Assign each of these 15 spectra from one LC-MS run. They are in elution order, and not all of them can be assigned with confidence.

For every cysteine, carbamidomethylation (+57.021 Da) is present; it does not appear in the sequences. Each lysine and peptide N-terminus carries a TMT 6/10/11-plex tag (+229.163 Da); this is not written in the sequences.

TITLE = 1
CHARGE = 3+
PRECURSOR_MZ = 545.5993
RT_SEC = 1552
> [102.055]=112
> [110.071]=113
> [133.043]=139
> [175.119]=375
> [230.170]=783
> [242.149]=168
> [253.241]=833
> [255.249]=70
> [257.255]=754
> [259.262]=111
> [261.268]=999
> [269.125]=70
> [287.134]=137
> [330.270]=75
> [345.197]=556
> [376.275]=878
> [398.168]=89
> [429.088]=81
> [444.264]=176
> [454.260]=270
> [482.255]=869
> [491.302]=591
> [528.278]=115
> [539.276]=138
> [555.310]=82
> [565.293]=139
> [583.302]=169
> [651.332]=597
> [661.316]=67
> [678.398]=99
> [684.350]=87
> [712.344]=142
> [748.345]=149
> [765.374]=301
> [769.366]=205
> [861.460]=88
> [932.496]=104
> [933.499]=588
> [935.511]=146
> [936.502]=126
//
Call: DHTEGTNCDK
Confidence in the match: 99%
Matched intensity: 53% | Bonds covered: 9 of 9
Assigned peaks:
102.055 → Imm-E
110.071 → Imm-H
133.043 → Imm-C(cam)
230.170 → tag ion
345.197 → b1
376.275 → y1
454.260 → a2
482.255 → b2
491.302 → y2
555.310 → a3
565.293 → b3-H2O
583.302 → b3
651.332 → y3
684.350 → a4
712.344 → b4
748.345 → y4-NH3
765.374 → y4
769.366 → b5

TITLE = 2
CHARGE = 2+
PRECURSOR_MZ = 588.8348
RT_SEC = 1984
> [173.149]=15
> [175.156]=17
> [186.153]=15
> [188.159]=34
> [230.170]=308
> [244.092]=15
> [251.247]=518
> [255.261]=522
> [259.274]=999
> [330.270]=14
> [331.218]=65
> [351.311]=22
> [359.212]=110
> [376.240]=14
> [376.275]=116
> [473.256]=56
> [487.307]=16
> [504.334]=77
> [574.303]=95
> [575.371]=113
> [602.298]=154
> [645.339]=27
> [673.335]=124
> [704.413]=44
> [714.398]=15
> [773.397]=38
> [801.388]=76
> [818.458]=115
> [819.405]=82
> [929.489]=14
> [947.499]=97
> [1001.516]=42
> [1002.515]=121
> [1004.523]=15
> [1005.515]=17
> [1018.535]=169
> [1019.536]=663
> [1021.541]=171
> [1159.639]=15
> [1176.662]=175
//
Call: QDEAAGK
Confidence in the match: 30%
Competing matches: something else, probability 70%
Assigned peaks:
230.170 → tag ion
376.275 → y1
473.256 → b2
487.307 → y3-NH3
504.334 → y3
574.303 → a3
575.371 → y4
602.298 → b3
645.339 → a4
673.335 → b4
704.413 → y5
773.397 → a6
801.388 → b6
1176.662 → prec

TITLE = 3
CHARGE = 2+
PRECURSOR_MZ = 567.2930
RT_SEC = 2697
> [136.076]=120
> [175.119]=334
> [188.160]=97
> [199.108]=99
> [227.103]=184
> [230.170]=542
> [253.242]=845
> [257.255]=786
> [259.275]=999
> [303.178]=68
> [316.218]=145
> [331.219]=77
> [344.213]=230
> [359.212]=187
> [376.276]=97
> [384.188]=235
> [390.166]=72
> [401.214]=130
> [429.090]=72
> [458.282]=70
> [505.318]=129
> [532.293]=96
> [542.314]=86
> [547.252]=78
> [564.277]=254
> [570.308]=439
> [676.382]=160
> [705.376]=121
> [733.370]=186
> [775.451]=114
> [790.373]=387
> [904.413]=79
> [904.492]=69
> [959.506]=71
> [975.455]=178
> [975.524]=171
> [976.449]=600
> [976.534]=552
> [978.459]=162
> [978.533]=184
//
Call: NPEYPER
Confidence in the match: 95%
Matched intensity: 35% | Bonds covered: 4 of 6
Assigned peaks:
136.076 → Imm-Y
175.119 → y1
230.170 → tag ion
316.218 → a1
344.213 → b1
384.188 → y3-NH3
390.166 → internal-PEY
401.214 → y3
542.314 → a3
547.252 → y4-NH3
564.277 → y4
570.308 → b3
705.376 → a4
733.370 → b4
790.373 → y6

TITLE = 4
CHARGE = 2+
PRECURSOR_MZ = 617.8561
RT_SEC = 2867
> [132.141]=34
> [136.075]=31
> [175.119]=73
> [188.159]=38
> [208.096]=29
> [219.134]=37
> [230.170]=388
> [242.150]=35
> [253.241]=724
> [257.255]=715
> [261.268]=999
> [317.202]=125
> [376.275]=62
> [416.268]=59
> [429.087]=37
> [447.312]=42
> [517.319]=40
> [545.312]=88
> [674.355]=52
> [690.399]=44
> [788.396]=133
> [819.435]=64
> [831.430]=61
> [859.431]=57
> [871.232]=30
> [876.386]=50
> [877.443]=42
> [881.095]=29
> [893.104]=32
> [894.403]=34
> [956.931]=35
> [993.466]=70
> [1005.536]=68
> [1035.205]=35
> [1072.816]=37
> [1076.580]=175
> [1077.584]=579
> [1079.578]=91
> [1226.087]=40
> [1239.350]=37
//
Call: SVEENAK
Confidence in the match: 90%
Matched intensity: 22% | Bonds covered: 6 of 6
Assigned peaks:
230.170 → tag ion
317.202 → b1
376.275 → y1
416.268 → b2
447.312 → y2
517.319 → a3
545.312 → b3
674.355 → b4
690.399 → y4
788.396 → b5
819.435 → y5
859.431 → b6

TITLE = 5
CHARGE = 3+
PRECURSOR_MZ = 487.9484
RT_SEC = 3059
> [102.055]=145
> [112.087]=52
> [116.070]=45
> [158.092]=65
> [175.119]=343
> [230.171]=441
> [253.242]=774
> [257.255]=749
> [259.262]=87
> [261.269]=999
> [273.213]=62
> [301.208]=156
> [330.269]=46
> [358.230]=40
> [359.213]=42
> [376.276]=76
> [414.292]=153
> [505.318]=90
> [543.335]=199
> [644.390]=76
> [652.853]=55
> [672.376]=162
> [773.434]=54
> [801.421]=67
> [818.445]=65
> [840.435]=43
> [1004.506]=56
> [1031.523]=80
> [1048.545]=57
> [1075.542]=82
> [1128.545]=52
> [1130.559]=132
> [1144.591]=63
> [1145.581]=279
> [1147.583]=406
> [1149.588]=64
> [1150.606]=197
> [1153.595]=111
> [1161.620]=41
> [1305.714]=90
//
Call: ALEEEKER
Confidence in the match: 95%
Matched intensity: 31% | Bonds covered: 6 of 7
Assigned peaks:
102.055 → Imm-E
112.087 → Imm-R-NH3
158.092 → y1-NH3
175.119 → y1
230.171 → tag ion
273.213 → a1
301.208 → b1
414.292 → b2
543.335 → b3
644.390 → y3-NH3
672.376 → b4
773.434 → y4-NH3
801.421 → b5
1031.523 → y6-NH3
1048.545 → y6

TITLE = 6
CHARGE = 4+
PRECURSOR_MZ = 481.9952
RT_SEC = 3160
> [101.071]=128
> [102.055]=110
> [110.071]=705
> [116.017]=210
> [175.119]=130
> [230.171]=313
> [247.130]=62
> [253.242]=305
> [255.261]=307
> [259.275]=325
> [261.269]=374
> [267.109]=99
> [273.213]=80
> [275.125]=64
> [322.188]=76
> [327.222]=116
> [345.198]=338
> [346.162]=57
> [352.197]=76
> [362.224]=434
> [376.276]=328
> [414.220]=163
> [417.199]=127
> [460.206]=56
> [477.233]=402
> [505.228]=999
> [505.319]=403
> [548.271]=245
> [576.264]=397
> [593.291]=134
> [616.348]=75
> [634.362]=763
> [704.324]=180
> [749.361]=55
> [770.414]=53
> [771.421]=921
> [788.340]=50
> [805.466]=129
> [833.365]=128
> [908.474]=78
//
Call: DCAQELAHHEEK
Confidence in the match: 99%
Matched intensity: 69% | Bonds covered: 10 of 11
Assigned peaks:
101.071 → Imm-Q
102.055 → Imm-E
110.071 → Imm-H
230.171 → tag ion
247.130 → internal-HH-CO
267.109 → internal-HE
275.125 → internal-HH
322.188 → internal-LAH
345.198 → b1
346.162 → internal-AHH
376.276 → y1
477.233 → a2
505.228 → b2
505.319 → y2
548.271 → a3
576.264 → b3
616.348 → y3-H2O
634.362 → y3
704.324 → b4
771.421 → y4
833.365 → b5
908.474 → y5

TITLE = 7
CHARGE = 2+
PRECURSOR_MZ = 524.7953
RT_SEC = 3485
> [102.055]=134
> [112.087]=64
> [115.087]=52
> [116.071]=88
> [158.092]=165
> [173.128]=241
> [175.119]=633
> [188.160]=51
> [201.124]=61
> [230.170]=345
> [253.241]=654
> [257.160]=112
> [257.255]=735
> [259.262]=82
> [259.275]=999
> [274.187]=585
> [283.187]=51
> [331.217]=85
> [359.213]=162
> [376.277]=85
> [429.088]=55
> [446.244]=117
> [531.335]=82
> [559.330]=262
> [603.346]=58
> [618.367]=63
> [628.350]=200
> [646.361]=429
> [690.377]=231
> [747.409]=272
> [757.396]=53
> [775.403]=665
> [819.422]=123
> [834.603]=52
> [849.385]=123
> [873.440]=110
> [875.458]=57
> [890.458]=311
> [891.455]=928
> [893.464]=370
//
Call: ESLSEVR
Confidence in the match: 90%
Matched intensity: 47% | Bonds covered: 6 of 6
Assigned peaks:
102.055 → Imm-E
112.087 → Imm-R-NH3
158.092 → y1-NH3
175.119 → y1
230.170 → tag ion
257.160 → y2-NH3
274.187 → y2
331.217 → a1
359.213 → b1
446.244 → b2
531.335 → a3
559.330 → b3
603.346 → y5
618.367 → a4
628.350 → b4-H2O
646.361 → b4
690.377 → y6
747.409 → a5
757.396 → b5-H2O
775.403 → b5

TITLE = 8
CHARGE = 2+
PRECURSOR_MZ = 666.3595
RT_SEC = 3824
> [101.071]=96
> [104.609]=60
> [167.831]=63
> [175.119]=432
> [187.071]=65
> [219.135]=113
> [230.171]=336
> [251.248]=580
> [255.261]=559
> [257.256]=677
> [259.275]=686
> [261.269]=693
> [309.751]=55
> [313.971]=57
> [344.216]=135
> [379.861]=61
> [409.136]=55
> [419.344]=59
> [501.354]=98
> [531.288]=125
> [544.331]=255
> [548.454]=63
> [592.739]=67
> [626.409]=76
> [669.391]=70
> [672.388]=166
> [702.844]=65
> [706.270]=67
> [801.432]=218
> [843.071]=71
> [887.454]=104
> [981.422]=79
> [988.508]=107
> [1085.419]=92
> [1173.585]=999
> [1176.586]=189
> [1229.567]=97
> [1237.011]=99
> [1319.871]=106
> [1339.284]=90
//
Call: NTVQELQDR
Confidence in the match: 90%
Matched intensity: 24% | Bonds covered: 6 of 8
Assigned peaks:
101.071 → Imm-Q
175.119 → y1
230.171 → tag ion
344.216 → b1
531.288 → y4
544.331 → b3
672.388 → b4
801.432 → b5
887.454 → y7
988.508 → y8

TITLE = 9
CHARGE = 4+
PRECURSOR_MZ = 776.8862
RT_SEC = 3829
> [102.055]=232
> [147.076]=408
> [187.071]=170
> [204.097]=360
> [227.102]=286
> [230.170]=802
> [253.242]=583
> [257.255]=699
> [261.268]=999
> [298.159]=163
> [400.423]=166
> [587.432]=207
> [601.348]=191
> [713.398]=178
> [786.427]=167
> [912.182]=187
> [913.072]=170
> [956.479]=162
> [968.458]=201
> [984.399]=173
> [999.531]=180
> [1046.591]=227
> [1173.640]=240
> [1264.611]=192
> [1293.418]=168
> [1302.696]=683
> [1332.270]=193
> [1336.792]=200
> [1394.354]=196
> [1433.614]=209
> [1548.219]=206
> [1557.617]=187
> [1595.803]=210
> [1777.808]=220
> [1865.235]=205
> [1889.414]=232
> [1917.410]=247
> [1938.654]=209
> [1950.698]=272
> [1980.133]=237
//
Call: no reliable match

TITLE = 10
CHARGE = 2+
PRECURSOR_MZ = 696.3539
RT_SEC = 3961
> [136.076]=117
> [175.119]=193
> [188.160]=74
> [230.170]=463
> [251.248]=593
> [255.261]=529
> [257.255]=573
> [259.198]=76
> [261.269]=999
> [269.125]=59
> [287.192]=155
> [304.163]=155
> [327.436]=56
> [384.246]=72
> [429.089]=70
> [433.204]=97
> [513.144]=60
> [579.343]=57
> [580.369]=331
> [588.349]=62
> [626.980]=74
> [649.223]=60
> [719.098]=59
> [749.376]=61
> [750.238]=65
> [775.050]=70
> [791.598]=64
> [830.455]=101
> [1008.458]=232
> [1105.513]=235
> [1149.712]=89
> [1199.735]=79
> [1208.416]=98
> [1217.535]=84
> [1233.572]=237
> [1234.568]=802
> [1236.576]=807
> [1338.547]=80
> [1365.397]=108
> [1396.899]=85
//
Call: GPPVYSEEER
Confidence in the match: 99%
Matched intensity: 27% | Bonds covered: 7 of 9
Assigned peaks:
136.076 → Imm-Y
175.119 → y1
230.170 → tag ion
259.198 → a1
287.192 → b1
304.163 → y2
384.246 → b2
433.204 → y3
580.369 → b4
830.455 → b6
1008.458 → y8
1105.513 → y9

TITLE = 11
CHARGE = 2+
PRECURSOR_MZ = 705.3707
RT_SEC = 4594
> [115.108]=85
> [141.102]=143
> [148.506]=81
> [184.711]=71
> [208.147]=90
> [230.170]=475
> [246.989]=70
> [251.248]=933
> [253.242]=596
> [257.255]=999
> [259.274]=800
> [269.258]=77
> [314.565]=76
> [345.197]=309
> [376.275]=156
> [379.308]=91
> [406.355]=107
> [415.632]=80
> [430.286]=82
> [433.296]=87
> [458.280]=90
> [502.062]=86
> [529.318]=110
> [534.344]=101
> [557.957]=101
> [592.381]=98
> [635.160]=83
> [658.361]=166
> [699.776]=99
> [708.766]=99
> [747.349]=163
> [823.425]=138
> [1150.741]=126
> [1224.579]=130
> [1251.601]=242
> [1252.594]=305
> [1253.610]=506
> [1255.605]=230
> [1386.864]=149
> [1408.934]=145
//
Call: DLECETGK
Confidence in the match: 90%
Matched intensity: 19% | Bonds covered: 7 of 7
Assigned peaks:
230.170 → tag ion
345.197 → b1
376.275 → y1
430.286 → a2
433.296 → y2
458.280 → b2
534.344 → y3
747.349 → b4
823.425 → y5

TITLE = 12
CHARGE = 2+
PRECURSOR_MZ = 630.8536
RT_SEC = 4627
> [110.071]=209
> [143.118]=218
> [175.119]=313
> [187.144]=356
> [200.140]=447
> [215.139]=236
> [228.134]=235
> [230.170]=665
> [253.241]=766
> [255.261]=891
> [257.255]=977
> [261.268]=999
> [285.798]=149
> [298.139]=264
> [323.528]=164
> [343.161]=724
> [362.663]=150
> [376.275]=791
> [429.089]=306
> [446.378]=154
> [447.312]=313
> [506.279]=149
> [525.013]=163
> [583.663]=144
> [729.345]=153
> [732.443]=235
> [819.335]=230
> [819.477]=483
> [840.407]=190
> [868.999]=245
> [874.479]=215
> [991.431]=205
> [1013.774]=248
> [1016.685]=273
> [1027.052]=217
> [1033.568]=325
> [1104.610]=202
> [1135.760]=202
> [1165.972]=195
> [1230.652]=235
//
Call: unidentified

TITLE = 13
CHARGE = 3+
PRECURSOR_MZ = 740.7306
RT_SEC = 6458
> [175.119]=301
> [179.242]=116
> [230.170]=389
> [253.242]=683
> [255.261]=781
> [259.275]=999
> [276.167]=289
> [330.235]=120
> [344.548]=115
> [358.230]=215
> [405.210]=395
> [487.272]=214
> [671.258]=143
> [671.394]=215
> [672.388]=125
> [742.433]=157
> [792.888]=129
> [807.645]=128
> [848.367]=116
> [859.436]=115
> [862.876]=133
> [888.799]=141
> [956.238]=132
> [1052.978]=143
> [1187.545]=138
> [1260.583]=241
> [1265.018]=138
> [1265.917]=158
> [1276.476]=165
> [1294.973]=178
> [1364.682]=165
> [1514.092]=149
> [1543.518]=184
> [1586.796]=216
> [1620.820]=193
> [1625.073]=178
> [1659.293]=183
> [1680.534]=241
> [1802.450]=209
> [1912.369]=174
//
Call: QEIAAETEKEIDETR
Confidence in the match: 98%
Matched intensity: 27% | Bonds covered: 8 of 14
Assigned peaks:
175.119 → y1
230.170 → tag ion
276.167 → y2
330.235 → a1
358.230 → b1
405.210 → y3
487.272 → b2
671.394 → b4
742.433 → b5
1620.820 → y12

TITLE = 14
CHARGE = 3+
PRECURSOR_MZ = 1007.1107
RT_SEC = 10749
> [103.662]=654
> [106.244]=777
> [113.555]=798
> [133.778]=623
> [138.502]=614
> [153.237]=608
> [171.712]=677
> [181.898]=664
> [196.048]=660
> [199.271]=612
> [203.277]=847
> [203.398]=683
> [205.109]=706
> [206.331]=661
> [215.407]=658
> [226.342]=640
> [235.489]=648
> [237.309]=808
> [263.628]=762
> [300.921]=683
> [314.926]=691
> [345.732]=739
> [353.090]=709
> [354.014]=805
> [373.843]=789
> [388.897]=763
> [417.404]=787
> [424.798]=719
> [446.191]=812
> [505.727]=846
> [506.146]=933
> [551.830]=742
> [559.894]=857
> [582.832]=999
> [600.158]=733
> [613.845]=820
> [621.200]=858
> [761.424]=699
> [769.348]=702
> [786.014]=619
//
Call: unassigned

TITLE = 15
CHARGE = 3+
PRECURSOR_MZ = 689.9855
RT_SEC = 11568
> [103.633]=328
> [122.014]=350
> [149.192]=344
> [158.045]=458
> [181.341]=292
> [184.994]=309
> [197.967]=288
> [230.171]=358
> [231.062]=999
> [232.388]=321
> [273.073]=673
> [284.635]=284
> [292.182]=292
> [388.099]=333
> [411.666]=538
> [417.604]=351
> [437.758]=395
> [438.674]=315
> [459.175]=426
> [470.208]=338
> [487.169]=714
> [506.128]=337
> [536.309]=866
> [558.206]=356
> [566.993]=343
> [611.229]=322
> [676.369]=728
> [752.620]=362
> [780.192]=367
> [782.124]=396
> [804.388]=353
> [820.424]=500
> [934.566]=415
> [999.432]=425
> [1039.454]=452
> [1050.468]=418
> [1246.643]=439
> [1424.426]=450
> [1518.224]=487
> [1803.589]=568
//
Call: no reliable match

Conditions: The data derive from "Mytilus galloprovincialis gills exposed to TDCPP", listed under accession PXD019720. Taxonomy: Mytilus galloprovincialis. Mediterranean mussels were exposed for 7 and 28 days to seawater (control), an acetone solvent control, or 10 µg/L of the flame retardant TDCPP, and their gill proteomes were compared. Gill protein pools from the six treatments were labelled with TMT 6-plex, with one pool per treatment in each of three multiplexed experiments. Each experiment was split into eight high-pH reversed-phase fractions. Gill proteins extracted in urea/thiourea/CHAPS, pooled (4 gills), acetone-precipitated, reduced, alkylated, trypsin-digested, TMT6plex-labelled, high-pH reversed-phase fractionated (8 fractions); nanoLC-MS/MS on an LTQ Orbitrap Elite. Peptides were generated by digestion with trypsin. Spectra from LTQ Orbitrap Elite.